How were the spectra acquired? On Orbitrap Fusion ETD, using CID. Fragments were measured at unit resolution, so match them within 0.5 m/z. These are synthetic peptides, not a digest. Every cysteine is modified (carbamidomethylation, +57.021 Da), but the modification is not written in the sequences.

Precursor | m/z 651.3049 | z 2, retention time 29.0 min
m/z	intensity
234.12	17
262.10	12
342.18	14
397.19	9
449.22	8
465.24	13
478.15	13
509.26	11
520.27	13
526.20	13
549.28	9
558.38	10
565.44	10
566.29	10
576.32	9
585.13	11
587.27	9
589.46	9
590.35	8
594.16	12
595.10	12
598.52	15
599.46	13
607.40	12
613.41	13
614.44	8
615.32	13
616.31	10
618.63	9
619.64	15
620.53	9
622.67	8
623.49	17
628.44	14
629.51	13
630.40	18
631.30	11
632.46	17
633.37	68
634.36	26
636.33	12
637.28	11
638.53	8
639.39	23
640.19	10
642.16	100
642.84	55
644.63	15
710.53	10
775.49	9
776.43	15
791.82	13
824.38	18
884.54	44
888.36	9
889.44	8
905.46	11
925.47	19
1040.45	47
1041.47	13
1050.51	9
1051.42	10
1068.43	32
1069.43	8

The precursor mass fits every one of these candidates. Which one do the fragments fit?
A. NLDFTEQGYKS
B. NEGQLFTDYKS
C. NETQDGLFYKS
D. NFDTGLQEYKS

D, namely NFDTGLQEYKS. b and y ions matched: 6 for A, 7 for B, 6 for C and 14 for D.

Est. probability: 99%
Peak assignments: 234.12 (y2 or a2), 262.10 (b2), 397.19 (y3), 478.15 (b4), 526.20 (y4), 642.16 (p-H2O²⁺), 776.43 (b7), 824.38 (y7), 888.36 (b8-NH3), 905.46 (b8), 925.47 (y8), 1040.45 (y9), 1041.47 (y9 iso1), 1050.51 (b9-H2O), 1051.42 (b9-NH3), 1068.43 (b9), 1069.43 (b9 iso1)